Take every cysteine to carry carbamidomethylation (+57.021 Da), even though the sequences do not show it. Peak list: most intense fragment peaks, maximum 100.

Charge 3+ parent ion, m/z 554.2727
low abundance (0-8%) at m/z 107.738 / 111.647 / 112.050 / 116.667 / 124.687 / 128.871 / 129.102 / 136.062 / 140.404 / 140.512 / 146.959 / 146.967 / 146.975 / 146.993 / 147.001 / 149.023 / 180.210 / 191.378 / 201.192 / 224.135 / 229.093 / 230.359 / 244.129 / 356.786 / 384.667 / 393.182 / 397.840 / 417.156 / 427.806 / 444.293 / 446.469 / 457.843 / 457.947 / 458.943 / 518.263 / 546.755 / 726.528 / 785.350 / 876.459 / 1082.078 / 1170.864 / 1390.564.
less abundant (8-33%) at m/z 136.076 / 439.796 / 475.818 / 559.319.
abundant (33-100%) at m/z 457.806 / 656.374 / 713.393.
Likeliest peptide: AKDQNNNYGPDAVVR (good)
PTMs: none
Elemental formula: C69H109N23O25
Monoisotopic mass: 1659.7965 Da
Precursor mass error: -0.1 ppm
Intensity explained: 38%
Cleavages seen: 5 of 14
Taxon: Exaiptasia diaphana
Residues whose order the peaks leave open: A1-N7, A12-R15
Ions assigned: {"imm Y": 136.076, "b7-NH3++": 384.667, "b7++": 393.182, "y4": 444.293, "y5": 559.319, "y6": 656.374, "y7": 713.393, "b7": 785.350, "y8": 876.459}

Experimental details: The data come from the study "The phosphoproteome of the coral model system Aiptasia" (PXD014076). The material is from Exaiptasia diaphana. Protease for the digest: trypsin. Charge deconvolution was applied to those fragments whose charge was readable.